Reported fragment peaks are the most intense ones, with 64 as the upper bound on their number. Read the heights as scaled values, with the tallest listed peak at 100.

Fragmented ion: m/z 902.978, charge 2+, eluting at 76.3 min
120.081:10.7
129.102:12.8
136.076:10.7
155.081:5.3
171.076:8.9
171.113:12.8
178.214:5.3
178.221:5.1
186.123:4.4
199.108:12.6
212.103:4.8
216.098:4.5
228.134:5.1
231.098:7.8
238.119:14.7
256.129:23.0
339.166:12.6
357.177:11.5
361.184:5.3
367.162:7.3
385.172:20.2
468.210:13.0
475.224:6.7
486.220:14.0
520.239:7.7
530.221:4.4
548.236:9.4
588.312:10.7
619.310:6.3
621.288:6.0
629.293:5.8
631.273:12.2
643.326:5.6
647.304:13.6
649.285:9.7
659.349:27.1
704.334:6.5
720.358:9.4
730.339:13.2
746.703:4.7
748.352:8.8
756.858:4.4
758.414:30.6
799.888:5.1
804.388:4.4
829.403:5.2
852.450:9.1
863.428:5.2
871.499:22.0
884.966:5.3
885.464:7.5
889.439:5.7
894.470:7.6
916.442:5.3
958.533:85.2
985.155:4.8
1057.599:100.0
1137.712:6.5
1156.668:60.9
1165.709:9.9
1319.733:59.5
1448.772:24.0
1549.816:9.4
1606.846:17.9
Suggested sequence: TPGTEYVVSIVALNGRE
P(correct): 99%
Lower-ranked matches: -
Modified residues: none
Calculated monoisotopic mass: 1803.9367 Da
Intensity explained: 82%
Bond coverage: 14 of 16
Species: Homo sapiens
Measured neutral mass: 1803.941 Da
Stretches of unproven order: G15-E17
Peak annotations: 361.18 = y3 +GRE | 475.22 = y4 +N | 588.31 = y5 +L | 659.35 = y6 +A | 758.41 = y7 +V | 871.50 = y8 +I | 958.53 = y9 +S | 1057.60 = y10 +V | 1156.67 = y11 +V | 1319.73 = y12 +Y | 1448.77 = y13 +E | 1549.82 = y14 +T | 1606.85 = y15 +G | 852.45 = y16^2 +P | 199.11 = b2 +TP | 256.13 = b3 +G | 357.18 = b4 +T | 486.22 = b5 +E | 649.29 = b6 +Y | 748.35 = b7 +V | 238.12 = b3-18 | 339.17 = b4-18 | 468.21 = b5-18 | 631.27 = b6-18 | 730.34 = b7-18 | 829.40 = b8-18 | 916.44 = b9-18 | 171.11 = a2 | 228.13 = a3 | 621.29 = a6 | 720.36 = a7 | 894.47 = parent-17^2 | 155.08 = internal-PG | 231.10 = internal-TE | 385.17 = internal-PGTE | 548.24 = internal-PGTEY | 647.30 = internal-PGTEYV | 136.08 = Imm-Y

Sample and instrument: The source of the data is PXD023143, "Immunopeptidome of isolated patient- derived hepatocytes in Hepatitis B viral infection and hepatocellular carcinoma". The specimen is from Homo sapiens. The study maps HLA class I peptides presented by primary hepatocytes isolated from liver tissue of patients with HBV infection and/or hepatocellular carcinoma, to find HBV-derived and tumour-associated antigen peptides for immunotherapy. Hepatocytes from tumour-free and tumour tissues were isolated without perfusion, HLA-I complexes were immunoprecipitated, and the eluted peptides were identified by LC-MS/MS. The sample: extract: HLA-I bound peptides (immunoprecipitation). The peptides went into the measurement without being digested by a protease. Mass spectrometer Orbitrap Fusion Lumos, fragmentation HCD.